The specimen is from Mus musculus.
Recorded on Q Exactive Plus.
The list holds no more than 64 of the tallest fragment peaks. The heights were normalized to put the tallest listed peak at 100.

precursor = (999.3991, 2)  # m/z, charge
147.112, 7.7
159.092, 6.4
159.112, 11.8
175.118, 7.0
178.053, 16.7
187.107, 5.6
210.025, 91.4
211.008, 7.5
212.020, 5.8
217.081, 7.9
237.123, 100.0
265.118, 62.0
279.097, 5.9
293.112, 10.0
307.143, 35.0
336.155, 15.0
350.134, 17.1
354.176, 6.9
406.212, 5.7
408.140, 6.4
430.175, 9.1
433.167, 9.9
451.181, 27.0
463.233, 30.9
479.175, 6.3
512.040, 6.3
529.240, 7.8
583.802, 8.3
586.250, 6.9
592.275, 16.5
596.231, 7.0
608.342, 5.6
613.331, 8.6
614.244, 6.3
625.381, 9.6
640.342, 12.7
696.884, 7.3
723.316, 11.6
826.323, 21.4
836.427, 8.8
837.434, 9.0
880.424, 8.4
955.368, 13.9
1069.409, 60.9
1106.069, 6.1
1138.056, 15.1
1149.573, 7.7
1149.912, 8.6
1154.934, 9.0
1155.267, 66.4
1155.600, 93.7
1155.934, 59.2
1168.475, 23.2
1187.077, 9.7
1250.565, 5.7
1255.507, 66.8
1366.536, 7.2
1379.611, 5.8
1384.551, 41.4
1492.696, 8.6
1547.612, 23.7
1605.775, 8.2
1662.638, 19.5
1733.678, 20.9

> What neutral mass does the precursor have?
The neutral mass is 1996.784 Da, from (m/z − 1.00728) × 2.

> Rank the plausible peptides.
TYADYESVNECMEGVC[Carbamidomethyl]K, 0.99

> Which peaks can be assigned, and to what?
y1: 147.112
internal SV-CO: 159.112
internal SV: 187.107
internal ES: 217.081
a2: 237.123
b2: 265.118
internal DY: 279.097
internal YE: 293.112
y2: 307.143
b3: 336.155
internal YAD: 350.134
y3: 406.212
internal DYE: 408.140
b4-H2O: 433.167
b4: 451.181
y4: 463.233
internal ADYE: 479.175
a5: 586.250
y5: 592.275
b5-H2O: 596.231
b5: 614.244
y6: 723.316
y7: 826.323
y8: 955.368
y9: 1069.409
y10: 1168.475
y11: 1255.507
y12-H2O: 1366.536
y12: 1384.551
y13: 1547.612
y14: 1662.638
y15: 1733.678